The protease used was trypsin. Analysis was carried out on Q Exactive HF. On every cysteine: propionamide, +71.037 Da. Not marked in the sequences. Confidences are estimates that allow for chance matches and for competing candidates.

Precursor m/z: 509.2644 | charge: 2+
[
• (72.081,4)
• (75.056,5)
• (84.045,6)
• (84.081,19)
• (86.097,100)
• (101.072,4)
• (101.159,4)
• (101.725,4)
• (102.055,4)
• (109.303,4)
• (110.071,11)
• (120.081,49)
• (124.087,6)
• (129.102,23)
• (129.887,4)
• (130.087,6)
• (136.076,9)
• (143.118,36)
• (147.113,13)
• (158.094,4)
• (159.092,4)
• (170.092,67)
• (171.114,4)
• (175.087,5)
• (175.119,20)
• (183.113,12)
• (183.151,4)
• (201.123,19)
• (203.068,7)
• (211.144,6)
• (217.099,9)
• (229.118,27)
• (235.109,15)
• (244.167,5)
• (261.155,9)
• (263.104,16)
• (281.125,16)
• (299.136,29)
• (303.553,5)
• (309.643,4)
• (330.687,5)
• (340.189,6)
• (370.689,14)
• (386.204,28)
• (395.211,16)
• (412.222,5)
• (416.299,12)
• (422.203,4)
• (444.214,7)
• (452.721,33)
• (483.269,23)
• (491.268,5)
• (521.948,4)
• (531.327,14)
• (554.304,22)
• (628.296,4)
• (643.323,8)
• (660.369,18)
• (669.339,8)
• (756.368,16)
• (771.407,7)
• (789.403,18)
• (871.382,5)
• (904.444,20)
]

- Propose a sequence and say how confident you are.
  {"LDEEDKLR": "99%"}

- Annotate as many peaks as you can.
  m/z 175.119: y1+
m/z 416.299: y3+
m/z 531.327: y4+
m/z 660.369: y5+
m/z 330.687: y5++
m/z 789.403: y6+
m/z 395.211: y6++
m/z 904.444: y7+
m/z 452.721: y7++
m/z 229.118: b2+
m/z 422.203: b7++
m/z 158.094: y1-NH3+
m/z 771.407: y6-H2O+
m/z 386.204: y6-H2O++
m/z 444.214: y7-NH3++
m/z 201.123: a2+
m/z 84.045: immonium E-H2O
m/z 84.081: immonium K-NH3
m/z 86.097: immonium L/I
m/z 102.055: immonium E

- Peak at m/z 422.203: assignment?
  The peak at m/z 422.203 is b7++: the first 7 residues (LDEEDKL), charge 2+.